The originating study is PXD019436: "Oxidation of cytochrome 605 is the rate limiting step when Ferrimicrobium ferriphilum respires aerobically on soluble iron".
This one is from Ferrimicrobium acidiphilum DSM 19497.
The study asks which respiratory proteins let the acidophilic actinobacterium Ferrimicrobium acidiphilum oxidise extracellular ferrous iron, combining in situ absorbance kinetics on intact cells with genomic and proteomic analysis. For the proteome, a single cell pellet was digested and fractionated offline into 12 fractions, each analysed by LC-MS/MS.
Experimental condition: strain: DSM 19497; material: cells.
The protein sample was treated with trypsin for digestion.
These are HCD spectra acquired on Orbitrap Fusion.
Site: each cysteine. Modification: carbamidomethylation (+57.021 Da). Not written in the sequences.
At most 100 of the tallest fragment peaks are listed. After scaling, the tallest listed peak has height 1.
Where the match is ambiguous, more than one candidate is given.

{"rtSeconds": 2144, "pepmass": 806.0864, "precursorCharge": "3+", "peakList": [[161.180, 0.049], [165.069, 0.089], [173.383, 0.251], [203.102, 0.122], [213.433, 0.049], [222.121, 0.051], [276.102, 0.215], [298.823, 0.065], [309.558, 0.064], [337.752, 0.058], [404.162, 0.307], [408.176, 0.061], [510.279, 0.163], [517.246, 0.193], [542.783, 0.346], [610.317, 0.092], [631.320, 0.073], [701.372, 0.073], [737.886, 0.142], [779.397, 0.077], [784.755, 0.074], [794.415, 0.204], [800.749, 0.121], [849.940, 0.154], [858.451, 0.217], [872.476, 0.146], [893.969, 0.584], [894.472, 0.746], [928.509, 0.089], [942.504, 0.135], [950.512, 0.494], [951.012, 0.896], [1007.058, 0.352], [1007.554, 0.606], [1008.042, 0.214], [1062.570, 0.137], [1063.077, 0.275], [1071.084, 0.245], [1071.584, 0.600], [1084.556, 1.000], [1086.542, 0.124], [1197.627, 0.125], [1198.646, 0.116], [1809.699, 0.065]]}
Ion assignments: {"y9": 1084.556, "y16++ iso1": 951.012, "y15++ iso1": 894.472, "y17++ iso1": 1007.554, "y18++ iso1": 1071.584, "y15++": 893.969, "y16++": 950.512, "y17++": 1007.058, "y9++": 542.783, "b3": 404.162, "y18-NH3++ iso1": 1063.077, "y18++": 1071.084, "y14++": 858.451, "b2": 276.102, "y13++": 794.415, "b4": 517.246, "y4": 510.279, "y14-NH3++": 849.940, "y7": 872.476, "y18-NH3++": 1062.570, "b8": 942.504, "prec-CH4SO+++": 784.755, "b6": 701.372}
Leading candidate: M[Oxidation]QQLLAQLNYLPDSFKPTHR
Reliability: 99%
Other possibilities: none in contention
Molecular formula: C108H170N30O31S | Calculated mass: 2415.2369 Da | Explained intensity: 80% | Bond coverage: 10 of 19 | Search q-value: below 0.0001 | Protein match: L,D-transpeptidase catalytic domain (FEAC_15050, A0A0D8FTX7) | Neutral mass: 2415.237 Da | Stretches of unproven order: M1-Q2, N9-L11, P12-D13, S14-K16, P17-R20